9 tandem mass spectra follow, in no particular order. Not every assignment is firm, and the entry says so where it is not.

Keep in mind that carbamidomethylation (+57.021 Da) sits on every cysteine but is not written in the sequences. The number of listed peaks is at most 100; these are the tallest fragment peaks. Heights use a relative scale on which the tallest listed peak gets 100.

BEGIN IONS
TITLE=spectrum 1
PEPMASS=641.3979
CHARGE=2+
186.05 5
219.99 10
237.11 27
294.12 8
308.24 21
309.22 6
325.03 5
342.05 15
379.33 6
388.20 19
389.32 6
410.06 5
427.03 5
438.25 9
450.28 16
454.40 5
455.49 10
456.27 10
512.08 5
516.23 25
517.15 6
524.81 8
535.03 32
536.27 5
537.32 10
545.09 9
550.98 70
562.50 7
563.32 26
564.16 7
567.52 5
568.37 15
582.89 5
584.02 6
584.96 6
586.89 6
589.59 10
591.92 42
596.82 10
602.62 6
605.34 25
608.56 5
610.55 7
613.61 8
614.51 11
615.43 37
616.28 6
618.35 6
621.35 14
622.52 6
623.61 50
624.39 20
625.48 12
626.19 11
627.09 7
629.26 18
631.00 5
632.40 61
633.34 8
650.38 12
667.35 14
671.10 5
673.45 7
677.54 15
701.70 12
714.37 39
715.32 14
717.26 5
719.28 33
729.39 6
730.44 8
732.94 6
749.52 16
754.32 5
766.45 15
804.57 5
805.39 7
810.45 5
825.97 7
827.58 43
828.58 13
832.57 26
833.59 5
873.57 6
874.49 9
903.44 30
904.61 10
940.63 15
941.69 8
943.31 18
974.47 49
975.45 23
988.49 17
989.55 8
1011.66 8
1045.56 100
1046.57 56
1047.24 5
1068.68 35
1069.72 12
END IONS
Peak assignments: [(388.20, "y_4"), (516.23, "y_5 +K"), (615.43, "y_6 +V"), (308.24, "y_6++"), (714.37, "y_7 +V"), (827.58, "y_8 +L"), (940.63, "y_9 +L"), (1011.66, "y_10 +A"), (1068.68, "y_11 +G"), (535.03, "y_11++"), (342.05, "b_4"), (455.49, "b_5 +L"), (568.37, "b_6 +L"), (667.35, "b_7 +V"), (766.45, "b_8 +V"), (810.45, "y_8-NH3"), (325.03, "b_4-NH3"), (438.25, "b_5-NH3"), (650.38, "b_7-NH3"), (749.52, "b_8-NH3"), (632.40, "precursor-H2O++"), (389.32, "y_4 M+1"), (517.15, "y_5 M+1"), (616.28, "y_6 M+1"), (715.32, "y_7 M+1"), (828.58, "y_8 M+1"), (941.69, "y_9 M+1"), (1069.72, "y_11 M+1")]
Top hit: NVGALLVVKPSGK (secure)
Modified residues: none
Monoisotopic mass: 1280.7816 Da
Bond coverage: 8 of 12
Protein match: CBS domain-containing protein (KP509_04G044300, A0A8T2UWG9)

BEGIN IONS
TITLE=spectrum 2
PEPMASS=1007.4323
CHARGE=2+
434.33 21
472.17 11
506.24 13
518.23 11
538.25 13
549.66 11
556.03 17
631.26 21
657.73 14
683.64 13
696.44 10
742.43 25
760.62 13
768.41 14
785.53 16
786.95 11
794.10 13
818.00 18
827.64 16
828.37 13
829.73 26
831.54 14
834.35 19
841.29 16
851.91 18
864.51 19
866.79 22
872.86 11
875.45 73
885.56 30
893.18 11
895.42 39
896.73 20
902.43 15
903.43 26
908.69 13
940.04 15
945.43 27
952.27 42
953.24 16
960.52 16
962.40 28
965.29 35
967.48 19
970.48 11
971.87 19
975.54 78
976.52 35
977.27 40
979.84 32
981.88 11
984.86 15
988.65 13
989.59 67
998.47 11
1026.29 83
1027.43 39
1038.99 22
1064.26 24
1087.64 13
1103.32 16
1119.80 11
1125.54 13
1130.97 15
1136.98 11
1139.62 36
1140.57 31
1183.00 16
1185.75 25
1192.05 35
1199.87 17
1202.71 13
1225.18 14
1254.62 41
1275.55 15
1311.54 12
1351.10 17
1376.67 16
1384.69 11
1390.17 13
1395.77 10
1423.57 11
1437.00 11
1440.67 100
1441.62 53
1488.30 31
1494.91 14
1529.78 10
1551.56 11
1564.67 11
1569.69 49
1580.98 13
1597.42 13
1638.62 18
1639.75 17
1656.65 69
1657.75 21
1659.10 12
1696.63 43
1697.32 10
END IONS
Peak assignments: [(434.33, "y_4"), (895.42, "y_8"), (1026.29, "y_9 +M"), (1139.62, "y_10 +L"), (1254.62, "y_11 +D"), (1440.67, "y_13 +GE"), (1569.69, "y_14 +E"), (785.53, "y_14++"), (1656.65, "y_15 +S"), (885.56, "y_16++ +I"), (631.26, "b_6"), (875.45, "b_8 +ED"), (988.65, "b_9 +L"), (1395.77, "b_12 +MM[Oxidation]E"), (1423.57, "y_13-NH3"), (742.43, "b_7-H2O"), (970.48, "b_9-H2O"), (998.47, "precursor-H2O++"), (1027.43, "y_9 M+1"), (1140.57, "y_10 M+1"), (1441.62, "y_13 M+1"), (1657.75, "y_15 M+1")]
Top hit: PFISEGEDLMM[Oxidation]ENADSGR (secure)
Modified residues: oxidation on M11
Monoisotopic mass: 2012.8456 Da
Bond coverage: 11 of 17
Protein match: Uncharacterized protein (KP509_21G006000, A0A8T2S7F3)

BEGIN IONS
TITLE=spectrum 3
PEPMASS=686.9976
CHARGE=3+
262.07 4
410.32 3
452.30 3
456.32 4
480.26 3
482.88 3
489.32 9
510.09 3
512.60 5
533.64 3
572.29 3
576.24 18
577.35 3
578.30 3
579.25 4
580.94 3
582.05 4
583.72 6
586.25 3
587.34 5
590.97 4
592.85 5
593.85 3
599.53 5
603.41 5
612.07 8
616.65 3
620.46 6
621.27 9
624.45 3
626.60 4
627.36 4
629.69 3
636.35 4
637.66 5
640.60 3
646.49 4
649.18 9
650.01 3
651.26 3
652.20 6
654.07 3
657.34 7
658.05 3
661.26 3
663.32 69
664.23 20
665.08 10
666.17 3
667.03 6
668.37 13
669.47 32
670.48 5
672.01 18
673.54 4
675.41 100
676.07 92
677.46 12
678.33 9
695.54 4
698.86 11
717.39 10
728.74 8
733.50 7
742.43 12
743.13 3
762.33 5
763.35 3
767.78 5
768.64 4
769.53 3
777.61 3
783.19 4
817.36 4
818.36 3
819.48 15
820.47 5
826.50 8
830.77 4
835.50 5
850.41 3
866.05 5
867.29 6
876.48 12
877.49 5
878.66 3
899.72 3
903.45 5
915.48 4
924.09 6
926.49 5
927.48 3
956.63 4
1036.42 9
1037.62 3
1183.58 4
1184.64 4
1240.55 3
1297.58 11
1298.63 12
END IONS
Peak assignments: [(262.07, "y_2 +DK"), (489.32, "y_4 +VQ"), (576.24, "y_5 +S"), (663.32, "y_6 +S"), (762.33, "y_7 +V"), (819.48, "y_8 +G"), (876.48, "y_9 +G"), (672.01, "y_12++ +TW[Dioxidation]F"), (728.74, "y_13++ +N"), (456.32, "b_4"), (603.41, "b_5 +F"), (717.39, "b_6 +N"), (1036.42, "b_8 +TW[Dioxidation]"), (1183.58, "b_9 +F"), (1240.55, "b_10 +G"), (1297.58, "b_11 +G"), (649.18, "b_11++"), (698.86, "b_12++ +V"), (742.43, "b_13++ +S"), (826.50, "b_15-H2O++"), (621.27, "y_11++ or b_10++"), (577.35, "y_5 M+1"), (664.23, "y_6 M+1"), (763.35, "y_7 M+1"), (820.47, "y_8 M+1"), (877.49, "y_9 M+1"), (1184.64, "b_9 M+1")]
Top hit: VIDQFNTW[Dioxidation]FGGVSSVQDK (probable)
Modified residues: dioxidation on W8
Monoisotopic mass: 2057.9694 Da
Bond coverage: 11 of 17

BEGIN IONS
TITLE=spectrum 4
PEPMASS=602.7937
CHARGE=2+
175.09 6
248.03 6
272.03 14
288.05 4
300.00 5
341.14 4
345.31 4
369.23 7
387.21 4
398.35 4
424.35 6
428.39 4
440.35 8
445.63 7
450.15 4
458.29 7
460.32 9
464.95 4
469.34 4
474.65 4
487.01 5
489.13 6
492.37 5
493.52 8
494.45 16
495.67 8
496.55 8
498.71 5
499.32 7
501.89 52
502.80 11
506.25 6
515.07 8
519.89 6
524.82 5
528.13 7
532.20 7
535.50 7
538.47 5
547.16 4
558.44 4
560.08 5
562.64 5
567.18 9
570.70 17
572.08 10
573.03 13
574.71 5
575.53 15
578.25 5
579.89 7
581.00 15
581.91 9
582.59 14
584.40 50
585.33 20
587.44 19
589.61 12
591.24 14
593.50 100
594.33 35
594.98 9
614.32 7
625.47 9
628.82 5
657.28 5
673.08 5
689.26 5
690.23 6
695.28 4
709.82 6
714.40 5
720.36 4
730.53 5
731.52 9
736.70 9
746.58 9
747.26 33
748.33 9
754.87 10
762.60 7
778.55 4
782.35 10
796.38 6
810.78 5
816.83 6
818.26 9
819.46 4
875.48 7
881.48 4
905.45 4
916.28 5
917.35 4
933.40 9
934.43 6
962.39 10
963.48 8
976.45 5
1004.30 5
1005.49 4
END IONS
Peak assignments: [(175.09, "y_1 +R"), (288.05, "y_2 +I"), (460.32, "y_4 +N[Deamidated]G"), (690.23, "y_6 +TE"), (747.26, "y_7 +G"), (818.26, "y_8 +A"), (905.45, "y_9 +S"), (567.18, "y_11++ +EV"), (300.00, "b_3 +AEV"), (387.21, "b_4 +S"), (458.29, "b_5 +A"), (515.07, "b_6 +G"), (369.23, "b_4-H2O"), (272.03, "a_3"), (593.50, "precursor-H2O++"), (748.33, "y_7 M+1"), (819.46, "y_8 M+1")]
Top hit: AEVSAGTEN[Deamidated]GIR (secure)
Modified residues: deamidation on N9
Monoisotopic mass: 1203.5731 Da
Bond coverage: 8 of 11
Protein match: adenylate kinase (KP509_22G056000, A0A8T2S7E9)

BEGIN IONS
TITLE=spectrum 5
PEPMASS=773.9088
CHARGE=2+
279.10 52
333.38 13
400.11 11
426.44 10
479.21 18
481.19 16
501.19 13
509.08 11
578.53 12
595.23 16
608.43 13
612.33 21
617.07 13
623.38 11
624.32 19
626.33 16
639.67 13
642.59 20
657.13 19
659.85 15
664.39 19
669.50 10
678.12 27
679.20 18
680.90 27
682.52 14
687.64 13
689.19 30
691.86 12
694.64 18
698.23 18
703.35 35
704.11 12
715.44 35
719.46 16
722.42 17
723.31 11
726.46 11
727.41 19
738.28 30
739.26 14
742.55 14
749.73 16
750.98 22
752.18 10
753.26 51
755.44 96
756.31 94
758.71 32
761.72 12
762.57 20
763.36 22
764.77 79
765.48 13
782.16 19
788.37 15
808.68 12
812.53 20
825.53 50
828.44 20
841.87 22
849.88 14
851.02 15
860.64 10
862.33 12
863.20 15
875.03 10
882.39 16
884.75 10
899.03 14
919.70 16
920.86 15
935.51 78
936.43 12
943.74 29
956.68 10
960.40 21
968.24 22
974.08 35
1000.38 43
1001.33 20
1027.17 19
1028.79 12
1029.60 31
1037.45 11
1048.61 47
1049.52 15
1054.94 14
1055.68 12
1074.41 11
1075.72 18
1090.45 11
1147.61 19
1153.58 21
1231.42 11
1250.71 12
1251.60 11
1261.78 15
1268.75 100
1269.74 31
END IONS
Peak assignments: [(279.10, "y_2 +PY"), (608.43, "y_5 +DLT"), (722.42, "y_7 +GG"), (935.51, "y_10 +GGV"), (1048.61, "y_11 +I"), (1147.61, "y_12 +V"), (612.33, "b_6"), (669.50, "b_7 +G"), (726.46, "b_8 +G"), (825.53, "b_9 +V"), (1268.75, "b_14"), (1250.71, "b_14-H2O"), (764.77, "precursor-H2O++"), (936.43, "y_10 M+1"), (1049.52, "y_11 M+1"), (1251.60, "b_14-H2O M+1"), (1269.74, "b_14 M+1")]
Top hit: ATNIVIGGVGGDLTPY (secure)
Modified residues: none
Monoisotopic mass: 1545.8039 Da
Bond coverage: 8 of 15
Protein match: Heterokaryon incompatibility domain-containing protein (KP509_17G057800, A0A8T2SX82)

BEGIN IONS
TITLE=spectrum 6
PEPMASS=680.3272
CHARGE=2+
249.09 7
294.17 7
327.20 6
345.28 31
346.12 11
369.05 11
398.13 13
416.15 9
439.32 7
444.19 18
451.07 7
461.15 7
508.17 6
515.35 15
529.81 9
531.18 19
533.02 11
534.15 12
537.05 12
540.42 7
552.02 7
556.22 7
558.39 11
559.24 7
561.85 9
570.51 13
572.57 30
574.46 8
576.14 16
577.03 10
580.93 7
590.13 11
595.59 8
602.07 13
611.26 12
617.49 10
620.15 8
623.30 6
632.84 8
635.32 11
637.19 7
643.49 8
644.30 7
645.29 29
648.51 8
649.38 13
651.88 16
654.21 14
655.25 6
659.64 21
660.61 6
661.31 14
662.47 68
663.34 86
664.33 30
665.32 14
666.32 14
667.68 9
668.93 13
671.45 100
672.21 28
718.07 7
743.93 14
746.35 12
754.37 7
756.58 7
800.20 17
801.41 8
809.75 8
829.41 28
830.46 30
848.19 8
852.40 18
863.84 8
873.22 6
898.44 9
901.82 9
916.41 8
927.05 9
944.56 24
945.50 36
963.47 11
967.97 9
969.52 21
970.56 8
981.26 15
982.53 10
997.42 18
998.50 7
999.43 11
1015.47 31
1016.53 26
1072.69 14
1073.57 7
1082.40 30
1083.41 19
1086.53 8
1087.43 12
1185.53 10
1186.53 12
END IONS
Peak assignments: [(345.28, "y_3 +AVR"), (444.19, "y_4 +V"), (515.35, "y_5 +A"), (830.46, "y_8 +GEQ[Deamidated]"), (945.50, "y_9 +D"), (1016.53, "y_10 +A"), (623.30, "y_13++ +TAG"), (916.41, "b_10"), (1015.47, "b_11 +V"), (1086.53, "b_12 +A"), (1185.53, "b_13 +V"), (398.13, "b_5-NH3"), (898.44, "b_10-H2O"), (997.42, "b_11-H2O"), (671.45, "precursor-H2O++")]
Top hit: NTAGADGEQ[Deamidated]AVAVR (uncertain); else N[Deamidated]TAGADGEQAVAVR (outside chance)
Localization is not certain.

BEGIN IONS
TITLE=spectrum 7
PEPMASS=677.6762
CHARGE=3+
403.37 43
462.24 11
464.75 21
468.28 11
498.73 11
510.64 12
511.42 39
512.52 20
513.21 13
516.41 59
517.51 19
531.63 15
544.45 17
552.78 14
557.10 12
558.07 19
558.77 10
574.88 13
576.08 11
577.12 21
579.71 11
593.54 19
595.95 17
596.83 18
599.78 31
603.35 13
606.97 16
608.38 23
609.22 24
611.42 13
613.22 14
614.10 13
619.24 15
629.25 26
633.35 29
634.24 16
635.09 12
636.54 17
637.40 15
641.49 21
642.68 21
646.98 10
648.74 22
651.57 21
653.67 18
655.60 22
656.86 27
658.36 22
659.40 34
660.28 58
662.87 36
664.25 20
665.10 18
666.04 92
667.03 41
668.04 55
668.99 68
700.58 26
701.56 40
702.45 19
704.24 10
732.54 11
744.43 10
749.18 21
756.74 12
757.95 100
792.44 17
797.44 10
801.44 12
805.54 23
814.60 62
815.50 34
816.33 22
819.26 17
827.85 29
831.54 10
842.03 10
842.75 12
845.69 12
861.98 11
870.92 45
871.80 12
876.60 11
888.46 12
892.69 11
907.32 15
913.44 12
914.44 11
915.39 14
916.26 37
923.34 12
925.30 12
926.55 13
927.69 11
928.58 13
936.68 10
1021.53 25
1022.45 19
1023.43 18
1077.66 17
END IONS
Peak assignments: [(403.37, "y_3 +LDR"), (516.41, "y_4 +L"), (700.58, "y_6 +AL"), (608.38, "b_10++"), (666.04, "b_11++ +D"), (701.56, "b_12++ +A"), (757.95, "b_13++ +L"), (814.60, "b_14++ +L"), (870.92, "b_15++ +L"), (928.58, "b_16++ +D"), (517.51, "y_4 M+1")]
Top hit: VTEDDHLIEYDALLLDR isolated at M+1 (secure)
Modified residues: none
Monoisotopic mass: 2029.0004 Da
Bond coverage: 7 of 16
Protein match: phosphoenolpyruvate carboxylase (KP509_20G053500, A0A8T2SG43)

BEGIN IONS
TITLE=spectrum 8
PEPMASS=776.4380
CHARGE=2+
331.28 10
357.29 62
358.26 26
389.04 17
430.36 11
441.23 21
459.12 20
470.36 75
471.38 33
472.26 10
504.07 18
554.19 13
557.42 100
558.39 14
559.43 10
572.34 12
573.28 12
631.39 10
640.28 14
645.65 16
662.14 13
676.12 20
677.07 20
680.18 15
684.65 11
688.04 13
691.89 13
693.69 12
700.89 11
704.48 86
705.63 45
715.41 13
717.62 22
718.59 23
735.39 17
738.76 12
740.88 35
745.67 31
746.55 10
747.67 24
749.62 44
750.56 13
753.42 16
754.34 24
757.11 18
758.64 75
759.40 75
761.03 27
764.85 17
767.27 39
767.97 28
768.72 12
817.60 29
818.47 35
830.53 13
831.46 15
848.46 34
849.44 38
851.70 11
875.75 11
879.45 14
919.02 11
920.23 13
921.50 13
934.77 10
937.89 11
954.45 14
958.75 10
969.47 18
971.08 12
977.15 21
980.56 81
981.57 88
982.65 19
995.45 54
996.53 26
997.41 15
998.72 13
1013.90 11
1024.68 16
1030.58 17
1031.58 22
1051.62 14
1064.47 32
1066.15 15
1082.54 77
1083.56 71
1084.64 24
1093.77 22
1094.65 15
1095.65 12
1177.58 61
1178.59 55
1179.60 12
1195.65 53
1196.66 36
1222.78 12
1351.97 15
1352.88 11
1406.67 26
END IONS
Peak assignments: [(357.29, "y_3 +PIK"), (470.36, "y_4 +L"), (557.42, "y_5 +S"), (704.48, "y_6 +F"), (817.60, "y_7 +L"), (980.56, "y_8 +Y"), (1093.77, "y_9 +I"), (1222.78, "y_10 +Q[Deamidated]"), (459.12, "b_4"), (572.34, "b_5 +I"), (735.39, "b_6 +Y"), (848.46, "b_7 +L"), (995.45, "b_8 +F"), (1082.54, "b_9 +S"), (1195.65, "b_10 +L"), (441.23, "b_4-H2O"), (830.53, "b_7-H2O"), (831.46, "b_7-NH3"), (767.27, "precursor-H2O++"), (471.38, "y_4 M+1"), (558.39, "y_5 M+1"), (705.63, "y_6 M+1"), (996.53, "b_8 M+1"), (1094.65, "y_9 M+1"), (1196.66, "b_10 M+1")]
Top hit: SLEQ[Deamidated]IYLFSLPIK (secure)
Modified residues: deamidation on Q4
Monoisotopic mass: 1550.8596 Da
Bond coverage: 8 of 12

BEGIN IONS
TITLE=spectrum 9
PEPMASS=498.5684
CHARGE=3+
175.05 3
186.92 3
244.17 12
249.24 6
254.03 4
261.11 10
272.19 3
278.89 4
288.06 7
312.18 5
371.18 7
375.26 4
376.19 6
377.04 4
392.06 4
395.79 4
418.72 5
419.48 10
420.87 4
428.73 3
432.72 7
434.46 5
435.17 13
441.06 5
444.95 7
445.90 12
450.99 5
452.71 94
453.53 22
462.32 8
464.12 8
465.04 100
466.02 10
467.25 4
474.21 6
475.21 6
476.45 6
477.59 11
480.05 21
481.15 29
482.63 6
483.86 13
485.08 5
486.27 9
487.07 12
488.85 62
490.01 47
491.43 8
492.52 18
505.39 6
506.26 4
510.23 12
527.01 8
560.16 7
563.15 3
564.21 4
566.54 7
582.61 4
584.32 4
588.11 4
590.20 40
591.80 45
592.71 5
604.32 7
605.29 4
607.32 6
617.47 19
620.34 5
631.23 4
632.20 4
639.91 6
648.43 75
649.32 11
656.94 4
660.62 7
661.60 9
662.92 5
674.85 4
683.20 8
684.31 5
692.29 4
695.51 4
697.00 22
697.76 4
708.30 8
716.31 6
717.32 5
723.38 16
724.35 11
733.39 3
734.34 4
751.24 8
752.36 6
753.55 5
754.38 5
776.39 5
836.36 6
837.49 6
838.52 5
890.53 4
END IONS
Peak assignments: [(261.11, "y_3 +GGK"), (376.19, "y_4 +N[Deamidated]"), (604.32, "y_6 +VE"), (452.71, "y_8++ +YH"), (510.23, "y_9++ +D"), (591.80, "y_10++ +Y"), (648.43, "y_11++ +L"), (697.00, "y_12++ +P"), (465.04, "y_12+++"), (312.18, "b_3 +TPL"), (475.21, "b_4 +Y"), (590.20, "b_5 +D"), (890.53, "b_7 +YH"), (445.90, "b_7++"), (617.47, "b_10++ +VEN[Deamidated]"), (244.17, "y_3-NH3"), (723.38, "y_7-H2O"), (486.27, "b_8-H2O++"), (492.52, "precursor-H2O+++")]
Top hit: TPLYDYHVEN[Deamidated]GGK (probable)
Modified residues: deamidation on N10
Monoisotopic mass: 1492.6834 Da
Bond coverage: 8 of 12
Protein match: Aminomethyltransferase (KP509_22G062500, A0A8T2S6V1)

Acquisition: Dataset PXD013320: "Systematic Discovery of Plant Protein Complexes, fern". The biological material was derived from Ceratopteris richardii. Digestion: trypsin. MS instrument: Orbitrap Fusion. Fragment tolerance: 0.5 m/z.